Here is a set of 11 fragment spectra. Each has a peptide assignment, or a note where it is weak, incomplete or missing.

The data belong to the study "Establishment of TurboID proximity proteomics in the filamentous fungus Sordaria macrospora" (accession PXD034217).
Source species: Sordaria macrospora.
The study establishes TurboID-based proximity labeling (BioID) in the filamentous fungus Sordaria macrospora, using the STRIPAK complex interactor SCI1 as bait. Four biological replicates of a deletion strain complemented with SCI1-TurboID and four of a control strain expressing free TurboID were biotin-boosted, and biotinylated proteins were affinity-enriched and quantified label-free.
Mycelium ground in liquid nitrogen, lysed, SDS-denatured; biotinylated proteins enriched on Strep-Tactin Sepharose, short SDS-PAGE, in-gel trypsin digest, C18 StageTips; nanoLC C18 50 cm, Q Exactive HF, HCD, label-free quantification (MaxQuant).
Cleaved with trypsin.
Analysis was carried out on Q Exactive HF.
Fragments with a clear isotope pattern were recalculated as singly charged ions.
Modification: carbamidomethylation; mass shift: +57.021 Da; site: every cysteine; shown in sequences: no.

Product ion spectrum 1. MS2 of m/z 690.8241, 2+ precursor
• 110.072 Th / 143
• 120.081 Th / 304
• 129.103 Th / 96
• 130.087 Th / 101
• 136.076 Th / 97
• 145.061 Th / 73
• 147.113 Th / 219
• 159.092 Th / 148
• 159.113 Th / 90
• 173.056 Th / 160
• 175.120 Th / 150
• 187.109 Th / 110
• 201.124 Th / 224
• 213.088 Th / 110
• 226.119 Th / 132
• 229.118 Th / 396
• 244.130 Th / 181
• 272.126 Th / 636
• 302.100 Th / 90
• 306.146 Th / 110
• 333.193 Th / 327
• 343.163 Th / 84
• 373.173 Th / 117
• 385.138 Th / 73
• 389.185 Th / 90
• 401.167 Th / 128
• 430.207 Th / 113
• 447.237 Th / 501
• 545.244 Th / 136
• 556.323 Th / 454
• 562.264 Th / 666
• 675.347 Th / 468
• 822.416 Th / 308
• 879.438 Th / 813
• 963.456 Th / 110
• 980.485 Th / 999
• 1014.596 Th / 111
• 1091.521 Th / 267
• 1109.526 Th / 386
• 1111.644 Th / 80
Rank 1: GDVETGFIDNWK [0.99]
Protein: Uncharacterized protein (SMACR_01282, A0A8S8ZXI4) | Order not fixed by the main ion series: G1-D2
Peak labels:
y8: 980.49
y7: 879.44
y4: 562.26
b3: 272.13
y3: 447.24
y5: 675.35
internal VE: 229.12
y9: 1109.53
y2: 333.19
y6: 822.42
immonium F: 120.08
y9-H2O: 1091.52
internal VE-CO: 201.12
y1: 147.11
a3: 244.13
b2: 173.06
immonium W: 159.09
b4: 401.17
a4: 373.17
y3-NH3: 430.21
y8-NH3: 963.46
internal TGF: 306.15
y1-NH3: 130.09
y1-H2O: 129.10
internal IDN: 343.16
a2: 145.06

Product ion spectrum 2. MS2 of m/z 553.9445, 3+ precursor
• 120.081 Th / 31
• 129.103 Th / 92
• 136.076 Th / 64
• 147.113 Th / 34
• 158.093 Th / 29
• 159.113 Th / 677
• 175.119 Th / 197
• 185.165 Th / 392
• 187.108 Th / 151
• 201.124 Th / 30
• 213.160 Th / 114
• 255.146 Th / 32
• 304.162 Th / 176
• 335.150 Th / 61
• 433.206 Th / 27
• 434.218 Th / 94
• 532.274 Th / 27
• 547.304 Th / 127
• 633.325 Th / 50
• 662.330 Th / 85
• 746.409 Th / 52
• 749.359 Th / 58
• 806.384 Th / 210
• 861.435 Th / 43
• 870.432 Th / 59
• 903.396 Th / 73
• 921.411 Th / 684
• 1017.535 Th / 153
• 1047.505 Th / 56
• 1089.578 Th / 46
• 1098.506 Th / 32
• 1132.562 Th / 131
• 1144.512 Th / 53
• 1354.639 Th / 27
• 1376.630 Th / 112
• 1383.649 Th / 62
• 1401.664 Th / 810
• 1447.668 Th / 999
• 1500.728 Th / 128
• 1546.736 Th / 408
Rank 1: IVAS[Formyl]EDRDLTVEER [0.85] or another sequence or form [0.15]
Protein: 14-3-3 domain-containing protein (SMACR_00625, A0A8S8ZRF9) | Order not fixed by the main ion series: S4-E5
Peak labels:
y12: 1447.67
y13: 1546.74
a2: 185.17
y1: 175.12
y2: 304.16
y8: 1017.54
y9: 1132.56
b2: 213.16
y11: 1376.63
y6: 746.41
y5: 633.33
y7: 861.44
internal TV: 201.12
y1-NH3: 158.09
y4: 532.27
y3: 433.21

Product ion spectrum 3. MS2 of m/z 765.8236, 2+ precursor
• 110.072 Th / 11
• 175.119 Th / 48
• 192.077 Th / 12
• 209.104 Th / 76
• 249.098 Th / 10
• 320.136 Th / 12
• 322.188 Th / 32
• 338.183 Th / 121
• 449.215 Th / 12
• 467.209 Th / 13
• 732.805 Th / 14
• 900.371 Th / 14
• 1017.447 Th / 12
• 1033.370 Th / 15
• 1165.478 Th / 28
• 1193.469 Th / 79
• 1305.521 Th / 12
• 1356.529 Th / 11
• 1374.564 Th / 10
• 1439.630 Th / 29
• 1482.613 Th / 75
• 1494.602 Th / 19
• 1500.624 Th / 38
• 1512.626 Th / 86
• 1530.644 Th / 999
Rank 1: AHIASEACMAEYR and a sodium ion in place of a proton (+21.982 Da), position not fixed by the fragments [0.40] or another sequence or form [0.60]
Peak labels:
precursor: 1530.64
y2: 338.18
b11: 1193.47
b2: 209.10
y1: 175.12
b3: 322.19
a11: 1165.48
y7: 900.37
y11-NH3: 1305.52
y3-H2O: 449.22
immonium H: 110.07
b12: 1356.53

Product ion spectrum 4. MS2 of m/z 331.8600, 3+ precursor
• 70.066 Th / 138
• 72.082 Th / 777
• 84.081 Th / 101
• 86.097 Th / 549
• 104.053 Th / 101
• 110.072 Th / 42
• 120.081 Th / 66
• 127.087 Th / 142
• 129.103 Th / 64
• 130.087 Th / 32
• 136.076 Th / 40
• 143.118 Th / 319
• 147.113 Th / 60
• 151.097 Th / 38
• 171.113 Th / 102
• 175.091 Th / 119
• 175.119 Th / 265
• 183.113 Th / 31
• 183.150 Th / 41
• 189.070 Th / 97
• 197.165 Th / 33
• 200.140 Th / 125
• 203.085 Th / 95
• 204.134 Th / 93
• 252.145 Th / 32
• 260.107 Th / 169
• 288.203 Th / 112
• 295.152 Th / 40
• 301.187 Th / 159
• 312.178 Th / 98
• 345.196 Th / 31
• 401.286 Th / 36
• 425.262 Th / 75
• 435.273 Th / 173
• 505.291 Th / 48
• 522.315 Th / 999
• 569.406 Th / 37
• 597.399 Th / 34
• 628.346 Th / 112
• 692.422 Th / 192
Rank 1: VAMGIPLHR [0.99]
Protein: Biotin carboxylase (SMACR_09567, A0A8S8ZG96) | Order not fixed by the main ion series: V1-A2, G4-I5
Peak labels:
y4: 522.32
immonium V: 72.08
immonium L/I: 86.10
a2: 143.12
y1: 175.12
y6: 692.42
internal AMG: 260.11
immonium P: 70.07
internal AM-CO: 175.09
b2: 171.11
immonium M: 104.05
y2: 312.18
internal MG: 189.07
internal AM: 203.09
y3: 425.26
y4-NH3: 505.29
immonium H: 110.07
y2-NH3: 295.15

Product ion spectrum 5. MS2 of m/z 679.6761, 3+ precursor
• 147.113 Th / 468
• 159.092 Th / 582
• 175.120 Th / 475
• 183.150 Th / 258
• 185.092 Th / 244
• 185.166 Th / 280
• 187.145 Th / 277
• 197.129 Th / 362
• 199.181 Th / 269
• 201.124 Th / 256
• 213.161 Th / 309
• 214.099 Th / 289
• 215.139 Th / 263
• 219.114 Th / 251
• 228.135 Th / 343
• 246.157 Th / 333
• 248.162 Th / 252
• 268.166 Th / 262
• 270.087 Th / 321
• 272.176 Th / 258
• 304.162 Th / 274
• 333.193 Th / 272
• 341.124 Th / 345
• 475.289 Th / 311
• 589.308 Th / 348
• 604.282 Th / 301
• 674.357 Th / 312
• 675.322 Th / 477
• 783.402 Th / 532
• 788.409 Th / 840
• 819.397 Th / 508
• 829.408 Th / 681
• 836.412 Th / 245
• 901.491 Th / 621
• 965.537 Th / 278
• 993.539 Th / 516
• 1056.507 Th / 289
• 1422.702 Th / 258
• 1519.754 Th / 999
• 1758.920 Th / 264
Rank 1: PINALQAAMAGYQVTTMEK [0.30] or PEPRENIYGWTISRYR [0.25] or another sequence or form [0.45]
More than one peptide fits the precursor and some of the fragments.
Peak labels for the leading candidate:
y7-NH3: 819.40
y1: 147.11
y9: 1056.51
a2: 183.15
y7: 836.41

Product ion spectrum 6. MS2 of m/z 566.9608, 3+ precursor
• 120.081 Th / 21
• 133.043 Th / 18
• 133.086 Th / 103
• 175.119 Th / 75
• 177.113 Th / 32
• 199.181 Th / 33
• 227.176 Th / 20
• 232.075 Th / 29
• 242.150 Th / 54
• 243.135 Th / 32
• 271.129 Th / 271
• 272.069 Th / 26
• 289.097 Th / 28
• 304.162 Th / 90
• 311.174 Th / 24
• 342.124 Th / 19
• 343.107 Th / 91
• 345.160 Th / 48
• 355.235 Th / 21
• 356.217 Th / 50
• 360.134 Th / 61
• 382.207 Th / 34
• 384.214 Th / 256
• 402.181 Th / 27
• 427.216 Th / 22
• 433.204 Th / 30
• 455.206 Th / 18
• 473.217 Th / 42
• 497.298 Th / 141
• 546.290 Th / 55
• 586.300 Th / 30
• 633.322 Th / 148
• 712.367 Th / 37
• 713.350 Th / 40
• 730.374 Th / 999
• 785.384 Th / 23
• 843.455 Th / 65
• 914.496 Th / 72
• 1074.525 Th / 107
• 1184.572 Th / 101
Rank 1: [Formyl]-EILIQCALPSLEER [0.90]
Protein: Biotin carboxylase (SMACR_09567, A0A8S8ZG96) | Order not fixed by the main ion series: E1-I2
Peak labels:
y6: 730.37
b2: 271.13
b3: 384.21
y5: 633.32
b4: 497.30
y9: 1074.53
y10-H2O: 1184.57
y2: 304.16
y1: 175.12
y8: 914.50
y7: 843.46
internal QCA: 360.13
y4: 546.29
internal IQ: 242.15
a3: 356.22
internal CAL: 345.16
internal IQCA: 473.22
y6-NH3: 713.35
y6-H2O: 712.37
internal IL-CO: 199.18
a2: 243.14
y3: 433.20
internal CA: 232.08
internal QC: 289.10
internal IQC: 402.18
b6: 785.38
internal PSLE: 427.22
internal LIQ: 355.24
internal IL: 227.18
immonium C(cam): 133.04

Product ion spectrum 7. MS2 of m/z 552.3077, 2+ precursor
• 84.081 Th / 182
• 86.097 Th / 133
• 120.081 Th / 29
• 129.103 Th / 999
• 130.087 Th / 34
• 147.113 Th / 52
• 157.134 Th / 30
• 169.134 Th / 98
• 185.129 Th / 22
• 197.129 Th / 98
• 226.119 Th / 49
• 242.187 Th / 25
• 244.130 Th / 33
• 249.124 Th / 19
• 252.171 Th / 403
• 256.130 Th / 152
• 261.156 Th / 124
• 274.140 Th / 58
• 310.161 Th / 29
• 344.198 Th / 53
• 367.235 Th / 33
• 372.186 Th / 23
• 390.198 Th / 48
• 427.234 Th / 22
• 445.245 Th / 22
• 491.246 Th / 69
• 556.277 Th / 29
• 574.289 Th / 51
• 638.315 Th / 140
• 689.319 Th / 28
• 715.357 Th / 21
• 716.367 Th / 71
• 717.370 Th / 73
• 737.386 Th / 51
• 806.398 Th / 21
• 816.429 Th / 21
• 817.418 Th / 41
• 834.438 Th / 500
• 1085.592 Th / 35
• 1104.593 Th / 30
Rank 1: [Formyl]-IKPVFTENK [0.90]
Protein: Biotin carboxylase (SMACR_09567, A0A8S8ZG96) | Order not fixed by the main ion series: I1-K2
Peak labels:
y1-H2O: 129.10
y7: 834.44
b2-H2O: 252.17
immonium K-NH3: 84.08
y5: 638.32
immonium L/I: 86.10
y2: 261.16
internal PV-CO: 169.13
internal PV: 197.13
y4: 491.25
internal PVF: 344.20
y1: 147.11
y6: 737.39
internal PVFTE: 574.29
y3: 390.20
y7-NH3: 817.42
y1-NH3: 130.09
b3: 367.24
y2-NH3: 244.13
immonium F: 120.08
a2: 242.19
y3-H2O: 372.19
internal PVFT: 445.25
y7-H2O: 816.43
internal FT: 249.12

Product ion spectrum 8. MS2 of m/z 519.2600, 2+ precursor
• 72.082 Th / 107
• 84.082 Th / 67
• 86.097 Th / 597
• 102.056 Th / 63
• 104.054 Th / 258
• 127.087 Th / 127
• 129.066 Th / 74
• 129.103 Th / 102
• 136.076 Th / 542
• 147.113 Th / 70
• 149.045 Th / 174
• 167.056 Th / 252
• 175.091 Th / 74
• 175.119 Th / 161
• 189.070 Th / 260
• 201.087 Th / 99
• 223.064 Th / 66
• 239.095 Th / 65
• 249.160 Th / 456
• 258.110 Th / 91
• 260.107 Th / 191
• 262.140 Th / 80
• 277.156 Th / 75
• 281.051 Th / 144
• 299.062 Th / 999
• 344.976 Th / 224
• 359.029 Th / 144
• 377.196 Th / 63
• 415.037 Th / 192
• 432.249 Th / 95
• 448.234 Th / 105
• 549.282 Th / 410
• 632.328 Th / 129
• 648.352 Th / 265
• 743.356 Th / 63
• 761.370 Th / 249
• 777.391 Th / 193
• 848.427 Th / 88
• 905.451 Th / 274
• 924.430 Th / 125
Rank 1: LYEAEGIS[Formyl]K [0.75] or another sequence or form [0.25]
Peak labels:
immonium L/I: 86.10
immonium Y: 136.08
a2: 249.16
y7: 761.37
y6: 632.33
y8: 924.43
y1-H2O: 129.10
y4: 432.25
internal AEG: 258.11
y2: 262.14
b2: 277.16
y1: 147.11
immonium K-NH3: 84.08
y7-H2O: 743.36
immonium E: 102.06

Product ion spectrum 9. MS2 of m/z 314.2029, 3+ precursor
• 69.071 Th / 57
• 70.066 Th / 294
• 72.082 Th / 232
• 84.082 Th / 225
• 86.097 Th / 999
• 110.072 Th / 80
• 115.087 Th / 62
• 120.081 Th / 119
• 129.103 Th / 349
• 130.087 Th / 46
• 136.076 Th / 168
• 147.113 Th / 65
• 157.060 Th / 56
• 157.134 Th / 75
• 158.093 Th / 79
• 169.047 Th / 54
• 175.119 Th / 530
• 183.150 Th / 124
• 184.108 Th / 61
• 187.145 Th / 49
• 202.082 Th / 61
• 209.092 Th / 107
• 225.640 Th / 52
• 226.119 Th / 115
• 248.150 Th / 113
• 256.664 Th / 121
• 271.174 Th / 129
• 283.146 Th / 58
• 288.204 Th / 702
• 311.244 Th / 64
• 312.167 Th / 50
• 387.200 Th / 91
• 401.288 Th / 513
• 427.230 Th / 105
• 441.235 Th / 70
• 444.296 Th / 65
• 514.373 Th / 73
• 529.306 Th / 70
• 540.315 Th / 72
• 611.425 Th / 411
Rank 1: SPNKILLR [0.98]
Protein: Uncharacterized protein (SMACR_08204, A0A8S8ZES2) | Order not fixed by the main ion series: S1-K4
Peak labels:
immonium L/I: 86.10
y2: 288.20
y1: 175.12
y3: 401.29
immonium P: 70.07
immonium K-NH3: 84.08
y2-NH3: 271.17
b4: 427.23
y1-NH3: 158.09
y4: 514.37
b5: 540.32

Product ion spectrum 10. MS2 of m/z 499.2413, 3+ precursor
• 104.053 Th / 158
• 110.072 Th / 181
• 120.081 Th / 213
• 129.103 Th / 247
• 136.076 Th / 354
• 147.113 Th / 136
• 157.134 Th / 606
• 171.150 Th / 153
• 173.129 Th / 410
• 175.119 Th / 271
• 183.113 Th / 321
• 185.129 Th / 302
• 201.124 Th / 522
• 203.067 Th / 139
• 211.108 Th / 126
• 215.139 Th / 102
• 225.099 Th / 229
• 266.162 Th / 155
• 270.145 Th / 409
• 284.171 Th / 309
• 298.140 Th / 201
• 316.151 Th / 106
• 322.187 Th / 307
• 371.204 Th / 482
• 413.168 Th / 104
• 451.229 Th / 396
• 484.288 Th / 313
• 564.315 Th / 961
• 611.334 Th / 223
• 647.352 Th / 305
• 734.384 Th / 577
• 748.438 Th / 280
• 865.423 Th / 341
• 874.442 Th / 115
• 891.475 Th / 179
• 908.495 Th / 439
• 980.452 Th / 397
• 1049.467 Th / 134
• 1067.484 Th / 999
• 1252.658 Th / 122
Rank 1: ISS[Formyl]ISDMSYLSHK [0.65] or [Formyl]-ISSISDMSYLSHK [0.20] or another sequence or form [0.15]
Too few site-determining ions to place the modification firmly.
Protein: Biotin carboxylase (SMACR_09567, A0A8S8ZG96)
Peak labels for the leading candidate:
y9: 1067.48
y6: 734.38
b2: 201.12
y3: 371.20
a2: 173.13
y8: 980.45
immonium Y: 136.08
y7: 865.42
b2-H2O: 183.11
y4: 484.29
y2: 284.17
y5: 647.35
y1-H2O: 129.10
internal SH: 225.10
b3-H2O: 298.14
immonium H: 110.07
immonium M: 104.05
y2-H2O: 266.16
internal SS[Formyl]: 203.07
y1: 147.11
y9-H2O: 1049.47
b3: 316.15

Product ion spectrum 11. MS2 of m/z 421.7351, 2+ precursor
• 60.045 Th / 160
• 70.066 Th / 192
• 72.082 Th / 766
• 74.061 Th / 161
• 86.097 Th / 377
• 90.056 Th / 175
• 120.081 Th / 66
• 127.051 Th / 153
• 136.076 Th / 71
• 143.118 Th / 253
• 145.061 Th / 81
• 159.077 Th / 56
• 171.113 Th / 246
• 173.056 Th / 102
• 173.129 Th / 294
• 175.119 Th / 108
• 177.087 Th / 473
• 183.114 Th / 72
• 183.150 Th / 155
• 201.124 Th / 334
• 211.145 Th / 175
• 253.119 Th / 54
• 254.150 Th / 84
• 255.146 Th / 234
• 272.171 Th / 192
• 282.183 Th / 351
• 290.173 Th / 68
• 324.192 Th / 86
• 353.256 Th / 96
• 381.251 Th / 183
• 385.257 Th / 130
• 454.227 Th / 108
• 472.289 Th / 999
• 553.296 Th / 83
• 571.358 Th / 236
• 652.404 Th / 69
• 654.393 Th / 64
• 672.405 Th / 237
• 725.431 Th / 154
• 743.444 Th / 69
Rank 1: GDPLAVLSA [0.99]
Protein: Pyruvate carboxylase (SMACR_05967, A0A8S8ZUM7) | Order not fixed by the main ion series: G1-D2, P3-A5
Peak labels:
immonium V: 72.08
y2: 177.09
immonium L/I: 86.10
internal PLA: 282.18
immonium P: 70.07
internal PLAV: 381.25
y1: 90.06
immonium S: 60.05
b5: 454.23
b2: 173.06
b6: 553.30
a2: 145.06
y7-H2O: 652.40
y3: 290.17
y2-H2O: 159.08